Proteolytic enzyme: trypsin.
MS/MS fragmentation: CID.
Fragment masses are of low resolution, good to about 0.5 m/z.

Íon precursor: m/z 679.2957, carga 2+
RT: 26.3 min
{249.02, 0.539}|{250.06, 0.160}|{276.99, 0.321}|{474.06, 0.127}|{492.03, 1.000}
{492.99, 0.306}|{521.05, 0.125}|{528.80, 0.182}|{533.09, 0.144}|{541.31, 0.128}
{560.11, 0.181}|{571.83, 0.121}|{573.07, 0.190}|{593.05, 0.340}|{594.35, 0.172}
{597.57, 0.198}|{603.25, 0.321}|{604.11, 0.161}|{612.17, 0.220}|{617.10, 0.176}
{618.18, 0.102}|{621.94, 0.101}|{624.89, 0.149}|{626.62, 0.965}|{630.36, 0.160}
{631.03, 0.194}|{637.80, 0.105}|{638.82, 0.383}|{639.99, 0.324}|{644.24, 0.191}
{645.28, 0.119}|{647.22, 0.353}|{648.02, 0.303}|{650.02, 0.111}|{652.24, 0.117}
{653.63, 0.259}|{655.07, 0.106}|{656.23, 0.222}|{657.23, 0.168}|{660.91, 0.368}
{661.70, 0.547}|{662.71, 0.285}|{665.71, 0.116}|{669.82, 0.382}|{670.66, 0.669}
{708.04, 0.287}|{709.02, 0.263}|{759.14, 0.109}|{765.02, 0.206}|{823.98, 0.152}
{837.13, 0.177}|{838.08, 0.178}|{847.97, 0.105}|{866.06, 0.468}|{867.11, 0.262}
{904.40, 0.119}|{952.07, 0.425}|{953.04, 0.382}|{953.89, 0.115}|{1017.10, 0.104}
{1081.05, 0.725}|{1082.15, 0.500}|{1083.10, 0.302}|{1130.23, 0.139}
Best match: YLEDEDTPTM(ox)K
Posterior probability: 0.99
Modified residues: oxidation on M10
Theoretical neutral mass: 1356.5755 Da
Mass error: +1.0 ppm
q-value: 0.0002
Order not shown by the fragments: P8-K11
Ion assignments:
y4: 492.03
y5: 593.05
y6: 708.04
y7: 837.13
y8: 952.07
y9: 1081.05
y10^2: 597.57
b2: 276.99
b4: 521.05
b5: 650.02
b6: 765.02
b7: 866.06
a2: 249.02
a7: 838.08
precursor-H2O^2: 669.82
y4+i: 492.99
b7+i: 867.11
y9+i: 1082.15